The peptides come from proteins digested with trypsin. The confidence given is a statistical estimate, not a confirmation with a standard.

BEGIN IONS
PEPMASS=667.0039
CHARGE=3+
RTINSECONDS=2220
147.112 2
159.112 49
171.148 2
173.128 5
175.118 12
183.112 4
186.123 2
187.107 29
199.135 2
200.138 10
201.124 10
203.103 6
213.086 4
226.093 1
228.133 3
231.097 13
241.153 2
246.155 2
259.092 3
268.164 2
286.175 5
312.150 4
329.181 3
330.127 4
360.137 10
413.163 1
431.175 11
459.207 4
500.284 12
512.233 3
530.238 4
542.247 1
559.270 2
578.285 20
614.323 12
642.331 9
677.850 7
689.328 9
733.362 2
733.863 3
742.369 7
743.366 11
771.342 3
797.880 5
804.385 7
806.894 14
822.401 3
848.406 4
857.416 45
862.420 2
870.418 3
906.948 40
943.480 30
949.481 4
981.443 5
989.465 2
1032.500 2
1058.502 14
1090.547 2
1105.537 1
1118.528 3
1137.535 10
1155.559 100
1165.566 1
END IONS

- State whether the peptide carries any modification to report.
  Yes, it is modified: deamidation on N10.

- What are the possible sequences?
  SVVTEEAKPN[+0.9840]SIENPIDR
Confidence in the match: secure
Not ruled out: nothing close

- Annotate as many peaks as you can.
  {"159.112": "a2", "173.128": "internal-VT-CO", "175.118": "y1", "183.112": "internal-VT-H2O", "187.107": "b2", "200.138": "internal-AK", "201.124": "internal-VT", "203.103": "internal-TE-CO", "213.086": "internal-PN[+0.9840]", "231.097": "internal-TE", "259.092": "internal-EE", "268.164": "b3-H2O", "286.175": "b3", "329.181": "internal-EAK", "330.127": "internal-EEA", "360.137": "internal-TEE", "431.175": "internal-TEEA", "459.207": "internal-VTEE", "500.284": "y4", "542.247": "internal-PN[+0.9840]SIE", "578.285": "y10²⁺", "614.323": "y5", "642.331": "y11²⁺", "677.850": "y12²⁺", "733.362": "y13-H2O²⁺", "733.863": "y13-NH3²⁺", "742.369": "y13²⁺", "743.366": "y6", "797.880": "y14-H2O²⁺", "806.894": "y14²⁺", "848.406": "y15-H2O²⁺", "857.416": "y15²⁺", "906.948": "y16²⁺", "943.480": "y8", "1058.502": "y9", "1155.559": "y10"}

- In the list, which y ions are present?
  y1, y4, y5, y6, y8, y9, y10, y11, y12, y13, y14, y15 and y16.

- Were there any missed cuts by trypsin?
  None were missed.